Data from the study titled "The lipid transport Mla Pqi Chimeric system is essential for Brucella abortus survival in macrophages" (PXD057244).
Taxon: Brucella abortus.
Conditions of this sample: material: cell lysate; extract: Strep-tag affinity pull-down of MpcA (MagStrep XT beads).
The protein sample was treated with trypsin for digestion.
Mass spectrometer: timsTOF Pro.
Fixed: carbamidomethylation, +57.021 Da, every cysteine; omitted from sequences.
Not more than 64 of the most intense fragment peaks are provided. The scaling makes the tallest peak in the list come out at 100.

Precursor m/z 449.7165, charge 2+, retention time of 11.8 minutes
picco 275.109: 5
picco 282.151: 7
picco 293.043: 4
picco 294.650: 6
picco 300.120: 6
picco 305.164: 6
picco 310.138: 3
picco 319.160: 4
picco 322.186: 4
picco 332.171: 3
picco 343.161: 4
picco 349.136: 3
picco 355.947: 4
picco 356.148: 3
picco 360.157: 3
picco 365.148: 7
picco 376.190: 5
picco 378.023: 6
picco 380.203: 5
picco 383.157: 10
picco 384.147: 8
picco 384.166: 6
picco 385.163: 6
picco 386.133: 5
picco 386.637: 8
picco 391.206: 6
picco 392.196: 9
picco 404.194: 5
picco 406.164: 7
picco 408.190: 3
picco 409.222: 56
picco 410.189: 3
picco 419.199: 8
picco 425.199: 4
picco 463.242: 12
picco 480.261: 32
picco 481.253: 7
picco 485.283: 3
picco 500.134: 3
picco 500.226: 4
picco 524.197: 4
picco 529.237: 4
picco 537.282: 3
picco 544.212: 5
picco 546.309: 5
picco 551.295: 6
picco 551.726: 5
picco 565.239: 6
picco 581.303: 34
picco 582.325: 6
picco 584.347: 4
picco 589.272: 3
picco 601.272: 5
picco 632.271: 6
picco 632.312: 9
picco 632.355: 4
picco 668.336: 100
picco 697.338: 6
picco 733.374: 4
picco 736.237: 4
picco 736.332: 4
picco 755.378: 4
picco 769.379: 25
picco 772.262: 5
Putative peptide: ETSTASFR, probability 99%
Mods: none | Bonds covered: 6 of 7 | Protein match: Uracil phosphoribosyltransferase (upp, Q576P9) | Location: 22-29 | Residues whose order the peaks leave open: F7-R8
Annotation:
- y5-H2O^2, 282.151
- b3-H2O, 300.120
- y2-NH3, 305.164
- y2, 322.186
- y7-H2O^2, 376.190
- y3-H2O, 391.206
- y3-NH3, 392.196
- y3, 409.222
- y4, 480.261
- y5, 581.303
- y6, 668.336
- y7, 769.379